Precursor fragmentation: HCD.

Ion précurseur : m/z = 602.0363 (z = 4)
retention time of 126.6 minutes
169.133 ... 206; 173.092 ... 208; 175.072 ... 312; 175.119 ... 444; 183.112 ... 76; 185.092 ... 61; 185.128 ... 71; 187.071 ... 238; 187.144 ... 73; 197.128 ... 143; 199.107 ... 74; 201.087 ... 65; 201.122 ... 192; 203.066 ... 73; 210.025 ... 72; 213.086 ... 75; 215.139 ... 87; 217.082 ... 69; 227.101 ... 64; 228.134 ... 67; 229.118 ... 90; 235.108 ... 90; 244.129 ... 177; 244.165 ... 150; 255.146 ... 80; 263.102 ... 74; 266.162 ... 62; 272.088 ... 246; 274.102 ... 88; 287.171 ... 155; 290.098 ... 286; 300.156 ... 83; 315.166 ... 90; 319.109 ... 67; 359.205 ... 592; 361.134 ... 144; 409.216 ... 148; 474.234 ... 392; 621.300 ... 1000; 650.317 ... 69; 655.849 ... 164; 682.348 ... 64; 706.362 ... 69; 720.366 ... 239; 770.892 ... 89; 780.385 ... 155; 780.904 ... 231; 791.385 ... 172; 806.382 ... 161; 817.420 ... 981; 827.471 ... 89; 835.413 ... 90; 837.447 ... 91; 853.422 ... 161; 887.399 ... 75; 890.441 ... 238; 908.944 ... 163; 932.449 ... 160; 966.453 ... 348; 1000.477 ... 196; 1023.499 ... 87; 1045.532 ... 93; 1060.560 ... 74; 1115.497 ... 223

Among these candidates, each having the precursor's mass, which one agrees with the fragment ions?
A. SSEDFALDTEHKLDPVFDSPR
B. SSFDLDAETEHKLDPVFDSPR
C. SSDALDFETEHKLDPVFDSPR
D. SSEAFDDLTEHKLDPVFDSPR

SSDALDFETEHKLDPVFDSPR, labeled C.

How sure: almost certain, 99%
Identified fragments:
169.133  int(PV-CO)
175.072  b2
175.119  y1
185.092  int(SP)
185.128  int(AL)
187.071  int(DA)
197.128  int(PV)
201.122  int(LD-CO)
203.066  int(SD)
213.086  int(DP)
229.118  int(LD)
235.108  int(DF-CO)
255.146  y2-NH3
263.102  int(DF)
266.162  int(HK)
272.088  b3-H2O
274.102  int(SDA)
290.098  b3
300.156  int(DAL)
359.205  y3
361.134  b4
409.216  y7(2+)
474.234  y4
621.300  y5
655.849  y11(2+)
720.366  y6
770.892  y13(2+)
817.420  y7
835.413  y14(2+)
908.944  y15(2+)
932.449  y8
966.453  b17(2+)
1045.532  y9